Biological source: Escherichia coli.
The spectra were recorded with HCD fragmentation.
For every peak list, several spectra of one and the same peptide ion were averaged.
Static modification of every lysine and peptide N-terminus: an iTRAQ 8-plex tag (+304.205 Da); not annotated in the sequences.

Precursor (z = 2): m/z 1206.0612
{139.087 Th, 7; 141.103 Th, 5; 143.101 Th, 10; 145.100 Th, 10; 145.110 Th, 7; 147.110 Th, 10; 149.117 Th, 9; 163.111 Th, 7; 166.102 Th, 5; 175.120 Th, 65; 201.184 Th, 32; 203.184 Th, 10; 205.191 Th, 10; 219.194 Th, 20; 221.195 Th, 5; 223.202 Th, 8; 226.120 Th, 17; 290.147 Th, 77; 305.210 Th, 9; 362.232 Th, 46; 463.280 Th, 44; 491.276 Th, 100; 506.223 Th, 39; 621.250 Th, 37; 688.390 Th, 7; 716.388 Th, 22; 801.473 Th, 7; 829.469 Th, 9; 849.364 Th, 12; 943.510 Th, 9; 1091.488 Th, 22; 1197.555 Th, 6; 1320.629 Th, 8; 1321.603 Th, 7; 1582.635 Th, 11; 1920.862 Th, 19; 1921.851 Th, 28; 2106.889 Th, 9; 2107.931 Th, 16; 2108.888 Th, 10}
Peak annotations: 175.120 = y1; 226.120 = internal-PQ; 290.147 = y2; 305.210 = cleaved tag; 362.232 = b1; 463.280 = a2; 491.276 = b2; 506.223 = y4; 621.250 = y5; 688.390 = a4; 716.388 = b4; 801.473 = a5; 829.469 = b5; 849.364 = y7; 943.510 = b6; 1091.488 = y9; 1197.555 = parent-NH3++; 1320.629 = b9; 1582.635 = y13; 1920.862 = y16; 1921.851 = y16 isotope
Best match: GEPQINFDDIELDDTDDR 99%
Modifications: only the fixed ones
Molecular formula: C94[13C]7H155N26[15N]O41
Matched intensity: 75%
Bond coverage: 11 of 17
From protein: Cell division protein DamX (damX, P11557)
Organism: Escherichia coli
Order taken from the database: P3-Q4, F7-D9, I10-E11, L12-D13, T15-D16